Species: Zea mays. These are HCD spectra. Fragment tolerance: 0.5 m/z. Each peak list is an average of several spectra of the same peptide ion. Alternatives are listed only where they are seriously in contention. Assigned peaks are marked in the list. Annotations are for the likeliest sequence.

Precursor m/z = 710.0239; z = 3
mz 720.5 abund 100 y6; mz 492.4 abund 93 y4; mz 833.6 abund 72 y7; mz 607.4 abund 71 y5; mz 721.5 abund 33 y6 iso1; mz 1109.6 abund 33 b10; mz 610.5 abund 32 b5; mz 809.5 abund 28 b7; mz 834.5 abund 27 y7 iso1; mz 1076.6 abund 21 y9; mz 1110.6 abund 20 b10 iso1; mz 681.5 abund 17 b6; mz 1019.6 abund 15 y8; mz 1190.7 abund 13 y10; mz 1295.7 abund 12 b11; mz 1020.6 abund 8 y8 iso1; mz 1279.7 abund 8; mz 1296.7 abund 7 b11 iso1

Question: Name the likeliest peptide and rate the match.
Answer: LRQPDAQENGWLLDGYPR
Confidence: confident, 99%

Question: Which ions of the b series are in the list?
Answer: b5, b6, b7, b10 and b11.

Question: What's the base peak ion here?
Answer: For m/z 720.5, the assignment is y6: the last 6 residues (LDGYPR), charge 1+.

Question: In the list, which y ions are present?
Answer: y4, y5, y6, y7, y8, y9 and y10.

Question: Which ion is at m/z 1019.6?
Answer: The signal at m/z 1019.6 is annotated y8: the last 8 residues (WLLDGYPR), charge 1+.